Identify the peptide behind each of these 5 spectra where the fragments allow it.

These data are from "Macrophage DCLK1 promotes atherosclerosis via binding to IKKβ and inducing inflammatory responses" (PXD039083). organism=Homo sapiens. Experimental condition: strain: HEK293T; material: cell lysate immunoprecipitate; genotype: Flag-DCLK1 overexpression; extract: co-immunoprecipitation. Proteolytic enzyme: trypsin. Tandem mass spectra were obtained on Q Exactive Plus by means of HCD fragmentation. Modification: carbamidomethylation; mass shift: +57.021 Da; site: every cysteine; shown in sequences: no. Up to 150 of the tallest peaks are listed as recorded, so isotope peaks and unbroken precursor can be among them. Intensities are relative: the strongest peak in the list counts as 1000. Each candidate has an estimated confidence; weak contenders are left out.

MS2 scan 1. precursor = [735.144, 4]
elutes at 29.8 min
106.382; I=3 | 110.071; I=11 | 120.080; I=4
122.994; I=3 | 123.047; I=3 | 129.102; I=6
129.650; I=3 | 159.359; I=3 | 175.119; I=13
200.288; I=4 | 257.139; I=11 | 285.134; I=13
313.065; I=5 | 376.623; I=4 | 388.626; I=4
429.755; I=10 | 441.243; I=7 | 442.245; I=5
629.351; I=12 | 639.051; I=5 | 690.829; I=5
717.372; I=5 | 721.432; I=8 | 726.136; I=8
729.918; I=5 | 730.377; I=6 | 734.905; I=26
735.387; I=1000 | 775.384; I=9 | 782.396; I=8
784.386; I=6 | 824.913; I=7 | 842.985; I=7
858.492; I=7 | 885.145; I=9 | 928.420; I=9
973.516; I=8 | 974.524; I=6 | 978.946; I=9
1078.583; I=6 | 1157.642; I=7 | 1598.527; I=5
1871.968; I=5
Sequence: HFNTGPKPNSTAAGVSVIALDHGFTIKR with an M+2 precursor (0.85)
Interpreted peaks:
  175.119 y(1) +R
  721.432 y(6)
  858.492 y(7) +H
  429.755 y(7)++
  973.516 y(8) +D
  1157.642 y(10) +AL
  285.134 b(2) +HF
  782.396 b(7)
  690.829 b(14)++
  775.384 b(16)-NH3++
  824.913 b(17)-NH3++
  257.139 a(2)
  730.377 precursor-NH3++++
  110.071 imm H
  120.080 imm F
  974.524 y(8) isotope

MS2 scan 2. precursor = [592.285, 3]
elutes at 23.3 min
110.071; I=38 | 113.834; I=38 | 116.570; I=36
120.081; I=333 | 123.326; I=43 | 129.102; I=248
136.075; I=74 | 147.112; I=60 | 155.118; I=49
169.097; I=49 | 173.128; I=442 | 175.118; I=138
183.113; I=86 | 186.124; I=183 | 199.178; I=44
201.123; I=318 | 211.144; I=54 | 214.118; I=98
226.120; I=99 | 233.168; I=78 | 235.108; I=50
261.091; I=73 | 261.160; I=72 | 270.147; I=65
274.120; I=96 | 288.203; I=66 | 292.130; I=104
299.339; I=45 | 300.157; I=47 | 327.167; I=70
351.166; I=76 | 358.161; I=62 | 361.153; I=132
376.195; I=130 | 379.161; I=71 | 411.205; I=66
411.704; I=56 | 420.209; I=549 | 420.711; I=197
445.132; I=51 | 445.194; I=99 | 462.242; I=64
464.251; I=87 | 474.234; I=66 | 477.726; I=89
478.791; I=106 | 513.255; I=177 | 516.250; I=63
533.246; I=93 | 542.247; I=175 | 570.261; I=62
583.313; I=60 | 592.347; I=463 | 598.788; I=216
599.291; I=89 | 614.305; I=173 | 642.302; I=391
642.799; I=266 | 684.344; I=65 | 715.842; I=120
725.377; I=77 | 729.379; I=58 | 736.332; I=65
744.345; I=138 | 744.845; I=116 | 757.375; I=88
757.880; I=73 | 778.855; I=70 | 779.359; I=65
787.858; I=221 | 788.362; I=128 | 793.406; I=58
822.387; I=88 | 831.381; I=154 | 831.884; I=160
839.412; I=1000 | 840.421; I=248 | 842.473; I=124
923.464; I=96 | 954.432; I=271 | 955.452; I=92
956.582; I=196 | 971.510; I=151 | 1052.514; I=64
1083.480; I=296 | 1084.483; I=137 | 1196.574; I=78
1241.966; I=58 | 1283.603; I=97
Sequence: LSSGFSLEDPQTHSNR (0.99)
Interpreted peaks:
  175.118 y(1) +R
  376.195 y(3) +SN
  513.255 y(4) +H
  614.305 y(5) +T
  839.412 y(7) +PQ
  420.209 y(7)++
  954.432 y(8) +D
  477.726 y(8)++
  1083.480 y(9) +E
  542.247 y(9)++
  1196.574 y(10) +L
  598.788 y(10)++
  1283.603 y(11) +S
  642.302 y(11)++
  715.842 y(12)++ +F
  744.345 y(13)++ +G
  787.858 y(14)++ +S
  831.381 y(15)++ +S
  201.123 b(2) +LS
  822.387 y(7)-NH3
  411.205 y(7)-H2O++
  533.246 y(9)-H2O++
  778.855 y(14)-H2O++
  183.113 b(2)-H2O
  270.147 b(3)-H2O
  327.167 b(4)-H2O
  474.234 b(5)-H2O
  173.128 a(2)
  226.120 internal-PQ
  235.108 internal-FS
  274.120 internal-SGF-H2O
  292.130 internal-SGF
  358.161 internal-LED
  379.161 internal-SSGF
  445.194 internal-SLED
  110.071 imm H
  120.081 imm F
  411.704 y(7)-H2O++ isotope
  420.711 y(7)++ isotope
  599.291 y(10)++ isotope
  642.799 y(11)++ isotope
  744.845 y(13)++ isotope
  779.359 y(14)-H2O++ isotope
  788.362 y(14)++ isotope
  831.884 y(15)++ isotope
  840.421 y(7) isotope
  1084.483 y(9) isotope

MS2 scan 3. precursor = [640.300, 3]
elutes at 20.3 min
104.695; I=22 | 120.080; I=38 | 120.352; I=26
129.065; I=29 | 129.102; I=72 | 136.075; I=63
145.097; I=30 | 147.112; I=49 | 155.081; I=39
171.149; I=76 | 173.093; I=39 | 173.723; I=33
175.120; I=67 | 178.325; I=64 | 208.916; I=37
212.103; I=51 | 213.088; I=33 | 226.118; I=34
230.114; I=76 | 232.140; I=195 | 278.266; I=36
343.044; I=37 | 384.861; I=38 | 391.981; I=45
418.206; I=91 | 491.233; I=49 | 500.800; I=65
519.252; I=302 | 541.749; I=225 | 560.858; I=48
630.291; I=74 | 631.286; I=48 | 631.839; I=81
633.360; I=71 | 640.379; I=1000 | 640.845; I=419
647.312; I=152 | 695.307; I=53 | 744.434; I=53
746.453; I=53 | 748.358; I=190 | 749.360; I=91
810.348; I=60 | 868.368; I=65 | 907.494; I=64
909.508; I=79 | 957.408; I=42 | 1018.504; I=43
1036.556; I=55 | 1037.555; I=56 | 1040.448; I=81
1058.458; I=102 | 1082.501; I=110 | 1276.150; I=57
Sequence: ATQQQ[+0.9840]HDFTLTQTADGR (0.35) or ATQQ[+0.9840]QHDFTLTQTADGR (0.30) or ATQ[+0.9840]QQHDFTLTQTADGR (0.30)
Interpreted peaks (best match):
  175.120 y(1) +R
  232.140 y(2) +G
  418.206 y(4) +AD
  519.252 y(5) +T
  647.312 y(6) +Q
  748.358 y(7) +T
  173.093 b(2) +AT
  695.307 b(6)
  810.348 b(7) +D
  957.408 b(8) +F
  1058.458 b(9) +T
  630.291 y(6)-NH3
  155.081 b(2)-H2O
  1040.448 b(9)-H2O
  145.097 a(2)
  212.103 internal-TQ-H2O
  230.114 internal-TQ
  120.080 imm F
  749.360 y(7) isotope

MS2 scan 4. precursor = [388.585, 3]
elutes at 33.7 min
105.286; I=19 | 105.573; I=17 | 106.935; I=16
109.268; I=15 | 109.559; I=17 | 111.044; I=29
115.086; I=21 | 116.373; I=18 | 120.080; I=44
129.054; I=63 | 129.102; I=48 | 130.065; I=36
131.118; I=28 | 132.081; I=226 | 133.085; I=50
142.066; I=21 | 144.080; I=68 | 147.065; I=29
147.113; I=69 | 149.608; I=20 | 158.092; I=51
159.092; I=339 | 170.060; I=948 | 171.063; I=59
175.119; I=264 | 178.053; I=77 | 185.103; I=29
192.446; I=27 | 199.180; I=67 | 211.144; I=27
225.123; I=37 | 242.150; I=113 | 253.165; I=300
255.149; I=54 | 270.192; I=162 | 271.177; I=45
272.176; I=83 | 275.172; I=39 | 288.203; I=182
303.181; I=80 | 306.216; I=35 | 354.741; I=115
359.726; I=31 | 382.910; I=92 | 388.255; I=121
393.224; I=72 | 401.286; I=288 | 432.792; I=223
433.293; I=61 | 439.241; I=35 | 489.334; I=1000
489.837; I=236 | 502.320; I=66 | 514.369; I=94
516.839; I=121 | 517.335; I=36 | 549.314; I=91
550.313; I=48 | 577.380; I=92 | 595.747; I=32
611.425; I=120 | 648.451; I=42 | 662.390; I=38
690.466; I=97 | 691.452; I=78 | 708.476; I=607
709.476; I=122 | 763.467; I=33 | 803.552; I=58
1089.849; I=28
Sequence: WIRPPLLIR (0.99)
Interpreted peaks:
  175.119 y(1) +R
  288.203 y(2) +I
  401.286 y(3) +L
  514.369 y(4) +L
  611.425 y(5) +P
  306.216 y(5)++
  708.476 y(6) +P
  354.741 y(6)++
  432.792 y(7)++ +R
  489.334 y(8)++ +I
  763.467 b(6)
  158.092 y(1)-NH3
  270.192 y(2)-H2O
  271.177 y(2)-NH3
  691.452 y(6)-NH3
  439.241 b(3)-NH3
  272.176 a(2)
  382.910 precursor-NH3+++
  211.144 internal-PL
  159.092 imm W
  433.293 y(7)++ isotope
  489.837 y(8)++ isotope
  709.476 y(6) isotope

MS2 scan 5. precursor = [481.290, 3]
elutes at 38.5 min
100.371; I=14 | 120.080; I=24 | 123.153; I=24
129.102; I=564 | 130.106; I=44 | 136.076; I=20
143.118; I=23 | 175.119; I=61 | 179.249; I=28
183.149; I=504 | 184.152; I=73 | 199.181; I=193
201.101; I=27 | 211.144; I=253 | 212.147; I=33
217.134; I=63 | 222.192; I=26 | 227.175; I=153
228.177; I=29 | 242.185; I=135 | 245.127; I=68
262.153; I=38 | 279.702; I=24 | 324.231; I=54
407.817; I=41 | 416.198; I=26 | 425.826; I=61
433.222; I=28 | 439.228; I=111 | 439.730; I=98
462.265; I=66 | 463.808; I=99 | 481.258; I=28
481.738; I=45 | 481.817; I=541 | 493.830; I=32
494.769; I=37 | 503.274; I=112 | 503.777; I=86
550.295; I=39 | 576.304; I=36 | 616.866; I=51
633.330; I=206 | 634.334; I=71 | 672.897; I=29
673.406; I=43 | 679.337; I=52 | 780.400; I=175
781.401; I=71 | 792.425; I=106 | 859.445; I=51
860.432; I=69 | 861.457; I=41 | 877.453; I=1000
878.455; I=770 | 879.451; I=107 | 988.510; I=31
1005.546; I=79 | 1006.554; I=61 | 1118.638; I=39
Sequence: PLILKPFGNSISR (0.99)
Interpreted peaks:
  175.119 y(1) +R
  262.153 y(2) +S
  462.265 y(4) +SI
  576.304 y(5) +N
  633.330 y(6) +G
  780.400 y(7) +F
  877.453 y(8) +P
  439.228 y(8)++
  1005.546 y(9) +K
  503.274 y(9)++
  1118.638 y(10) +L
  672.897 y(12)++ +LI
  211.144 b(2) +PL
  324.231 b(3) +I
  245.127 y(2)-NH3
  859.445 y(8)-H2O
  860.432 y(8)-NH3
  988.510 y(9)-NH3
  494.769 y(9)-NH3++
  183.149 a(2)
  199.181 internal-LI-CO
  227.175 internal-LI
  242.185 internal-LK
  120.080 imm F
  184.152 a(2) isotope
  212.147 b(2) isotope
  228.177 internal-LI isotope
  439.730 y(8)++ isotope
  503.777 y(9)++ isotope
  634.334 y(6) isotope
  781.401 y(7) isotope
  878.455 y(8) isotope
  879.451 y(8) 2nd isotope
  1006.554 y(9) isotope